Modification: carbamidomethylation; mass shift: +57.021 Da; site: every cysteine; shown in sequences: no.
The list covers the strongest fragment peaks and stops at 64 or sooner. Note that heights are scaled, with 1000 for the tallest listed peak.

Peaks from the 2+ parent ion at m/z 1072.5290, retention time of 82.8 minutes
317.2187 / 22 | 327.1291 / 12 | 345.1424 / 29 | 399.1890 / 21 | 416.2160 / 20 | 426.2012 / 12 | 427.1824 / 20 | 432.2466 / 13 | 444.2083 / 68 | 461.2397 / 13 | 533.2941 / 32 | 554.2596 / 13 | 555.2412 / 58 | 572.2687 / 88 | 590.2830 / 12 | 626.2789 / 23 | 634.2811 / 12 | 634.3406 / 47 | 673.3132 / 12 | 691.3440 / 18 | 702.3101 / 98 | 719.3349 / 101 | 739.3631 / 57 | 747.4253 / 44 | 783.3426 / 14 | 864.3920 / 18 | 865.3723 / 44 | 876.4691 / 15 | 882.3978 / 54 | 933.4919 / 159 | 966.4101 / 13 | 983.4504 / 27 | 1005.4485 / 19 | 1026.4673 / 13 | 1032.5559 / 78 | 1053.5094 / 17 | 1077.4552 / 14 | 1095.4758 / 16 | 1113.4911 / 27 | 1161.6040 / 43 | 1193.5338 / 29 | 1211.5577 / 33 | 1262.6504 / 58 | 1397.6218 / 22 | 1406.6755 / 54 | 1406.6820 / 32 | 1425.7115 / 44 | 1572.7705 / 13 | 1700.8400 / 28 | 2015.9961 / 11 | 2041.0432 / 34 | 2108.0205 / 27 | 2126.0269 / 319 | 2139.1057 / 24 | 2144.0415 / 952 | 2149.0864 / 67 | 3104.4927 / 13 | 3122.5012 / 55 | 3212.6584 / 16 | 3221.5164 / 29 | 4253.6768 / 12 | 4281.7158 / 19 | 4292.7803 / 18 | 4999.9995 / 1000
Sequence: QTDVQFYTEVGELTTDLGK
Probability: 0.50
Next best: QTDVQFYTEVGEITTDLGK, probability 0.50
Measured neutral mass: 2143.043 Da
Peak identities for the leading candidate: 317.2187 [y3], 327.1291 [b3-H2O], 345.1424 [b3], 416.2160 [a4], 426.2012 [b4-H2O], 427.1824 [b4-NH3], 432.2466 [y4], 444.2083 [b4], 533.2941 [y5], 554.2596 [b5-H2O], 555.2412 [b5-NH3], 572.2687 [b5], 634.3406 [y6], 691.3440 [a6], 702.3101 [b6-NH3], 719.3349 [b6], 747.4253 [y7], 864.3920 [b7-H2O], 865.3723 [b7-NH3], 876.4691 [y8], 882.3978 [b7], 933.4919 [y9], 983.4504 [b8], 1032.5559 [y10], 1095.4758 [b9-NH3], 1161.6040 [y11], 1211.5577 [b10], 1262.6504 [y12], 1397.6218 [b12], 1425.7115 [y13], 1572.7705 [y14], 1700.8400 [y15], 2015.9961 [y18], 2144.0415 [parent]

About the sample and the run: Taxonomy: Adineta vaga. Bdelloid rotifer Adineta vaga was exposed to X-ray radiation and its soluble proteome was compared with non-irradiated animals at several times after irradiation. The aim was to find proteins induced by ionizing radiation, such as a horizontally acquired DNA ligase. Recorded for this sample: material: whole animal soluble protein extract. Proteins were proteolysed with trypsin. For these measurements the instrument was timsTOF Pro.